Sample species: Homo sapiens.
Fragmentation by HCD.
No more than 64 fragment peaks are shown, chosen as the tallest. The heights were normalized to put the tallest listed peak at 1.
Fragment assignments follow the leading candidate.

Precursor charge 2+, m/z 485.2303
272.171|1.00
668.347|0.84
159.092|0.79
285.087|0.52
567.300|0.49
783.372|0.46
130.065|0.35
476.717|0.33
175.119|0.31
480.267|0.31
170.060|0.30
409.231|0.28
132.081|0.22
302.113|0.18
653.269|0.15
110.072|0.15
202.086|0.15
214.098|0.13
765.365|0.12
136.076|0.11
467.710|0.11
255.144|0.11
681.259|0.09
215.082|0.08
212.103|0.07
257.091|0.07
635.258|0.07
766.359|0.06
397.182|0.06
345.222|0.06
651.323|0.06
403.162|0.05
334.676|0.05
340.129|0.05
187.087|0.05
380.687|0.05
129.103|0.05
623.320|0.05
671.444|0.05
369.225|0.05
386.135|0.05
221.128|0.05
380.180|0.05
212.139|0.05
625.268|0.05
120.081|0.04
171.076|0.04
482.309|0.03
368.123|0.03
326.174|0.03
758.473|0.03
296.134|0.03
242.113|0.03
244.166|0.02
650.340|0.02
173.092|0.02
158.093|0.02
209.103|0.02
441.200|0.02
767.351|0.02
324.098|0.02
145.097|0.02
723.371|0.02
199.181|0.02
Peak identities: H immonium = 110.07, y1-NH3 = 158.09, W immonium = 159.09, y1 = 175.12, int AH = 209.10, y2-NH3 = 255.14, y2 = 272.17, b2-NH3 = 285.09, int SAH = 296.13, b2 = 302.11, y6^2 = 334.68, b3-NH3 = 386.14, int TSAH = 397.18, b3 = 403.16, y3 = 409.23, precursor-NH3^2 = 476.72, y4 = 480.27, y5 = 567.30, y6-H2O = 650.34, y6-NH3 = 651.32, y6 = 668.35, b6-NH3 = 681.26, y7-H2O = 765.37, y7 = 783.37
First choice: WN(deam)TSAHPR - 0.99
Molecular formula: C42H60N14O13
Theoretical neutral mass: 968.4464 Da
Bonds covered: 7 of 7
Source protein: Ligand-gated cation channel ZACN (ZACN, Q401N2)
Residues: 98-105
Neutral mass: 968.446 Da
Stretches of unproven order: none